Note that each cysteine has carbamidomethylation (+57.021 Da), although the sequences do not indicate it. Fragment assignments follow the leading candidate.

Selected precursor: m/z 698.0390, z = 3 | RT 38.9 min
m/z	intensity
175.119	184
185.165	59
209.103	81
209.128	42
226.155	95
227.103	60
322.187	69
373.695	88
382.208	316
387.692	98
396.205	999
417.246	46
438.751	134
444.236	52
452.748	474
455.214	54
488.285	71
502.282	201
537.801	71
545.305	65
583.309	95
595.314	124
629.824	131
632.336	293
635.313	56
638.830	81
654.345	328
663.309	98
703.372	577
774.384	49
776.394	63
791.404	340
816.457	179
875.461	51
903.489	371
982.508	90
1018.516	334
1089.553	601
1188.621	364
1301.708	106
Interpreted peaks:
- 396.205: b7^2
- 1089.553: y10
- 703.372: y6
- 452.748: b8^2
- 903.489: y8
- 1188.621: y11
- 791.404: b7
- 1018.516: y9
- 654.345: b6
- 632.336: y5
- 502.282: b9^2
- 175.119: y1
- 816.457: y7
- 629.824: b12-H2O^2
- 595.314: b11^2
- 1301.708: y12
- 663.309: internal PELDAH
- 387.692: b7-NH3^2
- 226.155: b2
- 583.309: b5
- 982.508: y18^2
- 209.103: internal AH
- 638.830: b12^2
- 537.801: b10^2
- 322.187: internal AHL
- 545.305: y4
- 227.103: internal PE
- 455.214: internal PELD
- 444.236: b8-NH3^2
- 774.384: b7-NH3
- 417.246: y3
- 209.128: y3^2
Potential peptides: {"KPELDAHLVADSIASQLER": "99%"}
PTMs: none | Chemical formula: C90H150N26O31 | Calculated mass: 2091.0960 Da | Protein match: Small ribosomal subunit protein uS3 (rpsC, B6EPT1) | Location: 108-126 | Precursor neutral mass: 2091.095 Da

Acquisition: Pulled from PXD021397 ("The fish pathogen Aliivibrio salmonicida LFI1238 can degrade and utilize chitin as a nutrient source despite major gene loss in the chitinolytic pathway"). Taxonomy: Aliivibrio salmonicida LFI1238. Sample details: strain: LFI1238; medium: minimal medium with 1% beta-chitin as sole carbon source; time: mid-exponential phase. Cleaved with trypsin. Which instrument and fragmentation? Q Exactive and HCD.